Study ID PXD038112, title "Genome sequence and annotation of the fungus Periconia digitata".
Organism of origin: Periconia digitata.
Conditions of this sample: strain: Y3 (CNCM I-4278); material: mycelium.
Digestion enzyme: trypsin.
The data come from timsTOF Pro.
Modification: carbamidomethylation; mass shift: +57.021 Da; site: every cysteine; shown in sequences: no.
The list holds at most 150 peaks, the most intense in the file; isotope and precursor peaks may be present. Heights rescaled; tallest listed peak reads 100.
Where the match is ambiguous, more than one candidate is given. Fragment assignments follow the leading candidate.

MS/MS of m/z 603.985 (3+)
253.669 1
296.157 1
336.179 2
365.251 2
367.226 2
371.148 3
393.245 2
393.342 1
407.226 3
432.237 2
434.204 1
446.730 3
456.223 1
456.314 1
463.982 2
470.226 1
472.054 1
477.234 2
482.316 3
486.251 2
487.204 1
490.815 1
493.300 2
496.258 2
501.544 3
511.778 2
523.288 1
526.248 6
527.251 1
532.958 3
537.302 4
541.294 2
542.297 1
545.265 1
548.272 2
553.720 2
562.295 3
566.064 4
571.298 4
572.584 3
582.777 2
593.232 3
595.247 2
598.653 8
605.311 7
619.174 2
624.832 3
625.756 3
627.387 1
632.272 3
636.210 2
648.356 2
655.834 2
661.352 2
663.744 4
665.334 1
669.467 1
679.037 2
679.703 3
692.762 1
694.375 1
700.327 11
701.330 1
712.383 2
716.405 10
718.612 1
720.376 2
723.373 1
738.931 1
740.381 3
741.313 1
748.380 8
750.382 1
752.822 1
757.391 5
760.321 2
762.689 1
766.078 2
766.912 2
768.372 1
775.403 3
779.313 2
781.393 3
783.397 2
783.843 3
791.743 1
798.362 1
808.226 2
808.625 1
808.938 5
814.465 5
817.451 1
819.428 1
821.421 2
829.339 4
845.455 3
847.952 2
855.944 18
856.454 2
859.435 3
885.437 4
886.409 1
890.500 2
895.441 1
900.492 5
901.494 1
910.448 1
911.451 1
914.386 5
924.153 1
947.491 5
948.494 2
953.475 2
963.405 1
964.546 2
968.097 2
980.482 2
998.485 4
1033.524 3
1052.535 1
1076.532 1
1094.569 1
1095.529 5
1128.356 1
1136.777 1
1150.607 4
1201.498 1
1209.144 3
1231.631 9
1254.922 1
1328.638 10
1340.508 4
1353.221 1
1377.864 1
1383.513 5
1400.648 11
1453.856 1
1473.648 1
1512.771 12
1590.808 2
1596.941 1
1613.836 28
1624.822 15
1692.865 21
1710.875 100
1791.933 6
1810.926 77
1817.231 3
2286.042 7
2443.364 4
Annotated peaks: 562.295 = y5; 661.352 = y6 +V; 819.428 = y8 +AS; 947.491 = y10 +GA; 1094.569 = y11 +F; 1231.631 = y12 +H; 1512.771 = y15 +LAP; 1613.836 = y16 +T; 1710.875 = y17 +P; 855.944 = y17^2; 716.405 = b7; 432.237 = b8^2 +F; 496.258 = b10^2 +GA; 624.832 = b13^2 +ASV; 775.403 = b16^2 +GPF; 545.265 = y5-17; 1076.532 = y11-18; 655.834 = y13-18^2; 748.380 = y15-17^2; 1692.865 = y17-18; 393.245 = b4-18; 845.455 = b8-18; 948.494 = y10 isotope
Leading candidate: VPTLAPHFGAASVGPFNK
Reliability: probable, 90%
Mods: none | Calculated monoisotopic mass: 1808.9574 Da | Bonds covered: 10 of 17 | Protein match: Aspartyl aminopeptidase (PDIGIT_LOCUS3040, A0A9W4U530) | Protein positions: 286-303 | Precursor neutral mass: 1808.933 Da | Order not fixed by the main ion series: L4-P6, G9-A10, A11-S12, G14-F16, N17-K18